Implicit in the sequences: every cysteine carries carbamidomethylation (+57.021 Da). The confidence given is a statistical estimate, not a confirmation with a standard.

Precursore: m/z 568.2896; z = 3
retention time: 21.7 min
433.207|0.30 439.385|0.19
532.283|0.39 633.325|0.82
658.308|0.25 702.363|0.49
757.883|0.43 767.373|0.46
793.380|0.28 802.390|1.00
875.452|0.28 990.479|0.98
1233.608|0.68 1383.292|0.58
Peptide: VAEAVDKDELTVEER
Conf.: 99%
Modified residues: none; Formula: C71H119N19O29; Calculated mass: 1701.8421 Da; Bond coverage: 8 of 14; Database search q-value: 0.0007
Labelled peaks: 433.21 is y3+, 532.28 is y4+, 633.33 is y5+, 875.45 is y7+, 990.48 is y8+, 1233.61 is y10+, 702.36 is y12++, 802.39 is y14++, 757.88 is y13-H2O++

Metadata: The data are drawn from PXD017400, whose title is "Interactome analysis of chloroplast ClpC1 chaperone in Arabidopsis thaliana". Sample organism: Arabidopsis thaliana. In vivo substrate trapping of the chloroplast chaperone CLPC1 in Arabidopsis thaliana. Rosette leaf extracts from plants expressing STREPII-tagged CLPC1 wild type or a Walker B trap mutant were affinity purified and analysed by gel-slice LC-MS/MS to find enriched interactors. Sample conditions: material: rosette leaf, StrepTactin affinity eluate. The digestion used trypsin. Tandem mass spectra were obtained on Q Exactive.